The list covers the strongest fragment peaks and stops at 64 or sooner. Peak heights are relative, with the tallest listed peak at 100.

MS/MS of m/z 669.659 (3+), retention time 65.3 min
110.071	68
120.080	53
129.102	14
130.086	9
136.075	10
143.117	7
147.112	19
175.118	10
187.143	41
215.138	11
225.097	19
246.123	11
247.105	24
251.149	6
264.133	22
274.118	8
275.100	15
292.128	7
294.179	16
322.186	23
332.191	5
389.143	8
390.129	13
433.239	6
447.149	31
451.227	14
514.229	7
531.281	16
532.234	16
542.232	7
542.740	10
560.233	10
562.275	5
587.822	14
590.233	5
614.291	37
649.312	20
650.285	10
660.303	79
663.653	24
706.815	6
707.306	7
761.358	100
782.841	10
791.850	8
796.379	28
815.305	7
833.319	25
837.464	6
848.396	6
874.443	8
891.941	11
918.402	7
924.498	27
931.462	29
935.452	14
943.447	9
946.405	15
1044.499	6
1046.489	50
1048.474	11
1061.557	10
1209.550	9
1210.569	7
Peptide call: HSMAYQDLHSEITSLFK
ID confidence: very high, 99%
Modifications: none
Intensity explained: 36%
Cleavages seen: 10 of 16
Protein: Mucin-13 (MUC13, Q9H3R2)
Residues: 234-250
Order taken from the database: M3-Y5, Q6-D7, E11-I12, T13-L15
Peak assignments:
| m/z | ion |
|---|---|
| 147.11 | y1 |
| 294.18 | y2 |
| 837.46 | y7 |
| 924.50 | y8 |
| 1061.56 | y9 |
| 531.28 | y9 2+ |
| 587.82 | y10 2+ |
| 891.94 | y15 2+ |
| 935.45 | y16 2+ |
| 225.10 | b2 |
| 590.23 | b5 |
| 833.32 | b7 |
| 946.41 | b8 |
| 542.23 | b9 2+ |
| 706.82 | b12 2+ |
| 129.10 | y1-H2O |
| 130.09 | y1-NH3 |
| 815.31 | b7-H2O |
| 791.85 | b14-H2O 2+ |
| 848.40 | b15-H2O 2+ |
| 918.40 | a8 |
| 663.65 | prec-H2O 3+ |
| 110.07 | imm(H) |
| 120.08 | imm(F) |
| 136.08 | imm(Y) |
Likely co-fragmented peptide: QYDGIFYEFR/2 at m/z 669.31, with y1 175.12, b2 292.13, y2 322.19, y3 451.23, y4 614.29, y5 761.36, y6 874.44, y7 931.46, y8 1046.49, y9 1209.55

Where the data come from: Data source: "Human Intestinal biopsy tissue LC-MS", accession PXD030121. This sample is of Homo sapiens origin. Sample conditions: material: colon biopsy tissue; clinical group: severe ulcerative colitis; treatment: none (no infliximab history). The peptides result from digestion with trypsin. Instrument: Orbitrap Exploris 480 (fragmentation by HCD).